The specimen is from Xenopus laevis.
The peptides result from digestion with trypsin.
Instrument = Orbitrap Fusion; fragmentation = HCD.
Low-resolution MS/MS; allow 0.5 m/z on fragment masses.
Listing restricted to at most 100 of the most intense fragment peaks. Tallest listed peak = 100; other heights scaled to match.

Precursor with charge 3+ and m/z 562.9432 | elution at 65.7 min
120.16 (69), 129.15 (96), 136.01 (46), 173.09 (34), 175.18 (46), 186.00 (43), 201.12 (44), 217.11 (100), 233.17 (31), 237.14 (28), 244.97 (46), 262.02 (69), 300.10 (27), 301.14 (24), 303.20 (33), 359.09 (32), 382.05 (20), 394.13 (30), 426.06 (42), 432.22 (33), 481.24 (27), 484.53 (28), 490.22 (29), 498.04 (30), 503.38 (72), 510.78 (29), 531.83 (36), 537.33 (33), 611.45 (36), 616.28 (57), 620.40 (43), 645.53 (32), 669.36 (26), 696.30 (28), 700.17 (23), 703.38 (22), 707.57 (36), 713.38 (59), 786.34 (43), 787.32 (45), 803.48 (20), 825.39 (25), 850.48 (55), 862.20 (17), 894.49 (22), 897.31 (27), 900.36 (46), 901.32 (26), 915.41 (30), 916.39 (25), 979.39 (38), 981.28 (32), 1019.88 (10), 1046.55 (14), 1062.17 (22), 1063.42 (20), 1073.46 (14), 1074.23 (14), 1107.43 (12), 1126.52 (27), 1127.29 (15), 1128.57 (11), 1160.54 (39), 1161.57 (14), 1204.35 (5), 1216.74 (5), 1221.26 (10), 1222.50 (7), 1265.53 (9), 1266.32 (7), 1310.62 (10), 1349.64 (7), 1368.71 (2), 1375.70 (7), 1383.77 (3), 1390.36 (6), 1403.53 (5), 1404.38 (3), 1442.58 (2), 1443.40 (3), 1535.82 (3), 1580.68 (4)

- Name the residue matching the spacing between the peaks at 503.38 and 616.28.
  Taking the difference yields 112.90, in agreement with leucine or isoleucine (L/I), residue mass 113.08.

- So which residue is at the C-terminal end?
  It is arginine (R).

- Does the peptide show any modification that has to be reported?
  Yes, the peptide carries oxidation on M9.

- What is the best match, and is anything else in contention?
  FNADIFESM(ox)LAEKR, probability 0.99

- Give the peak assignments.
  503.38 y4, 120.16 F immonium, 262.02 b2, 713.38 y12++, 616.28 y5, 850.48 y7, 175.18 y1, 620.40 y10++, 426.06 y7++, 979.39 y8, 432.22 y3, 303.20 y2, 490.22 y8++, 481.24 y8-H2O++, 1126.52 y9, 382.05 y6++

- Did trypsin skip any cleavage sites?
  n = 1; after K13.

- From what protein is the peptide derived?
  60S ribosomal protein L10 (XELAEV_18038083mg, A0A974H6K2), residues 176 to 189.

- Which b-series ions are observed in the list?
  b2.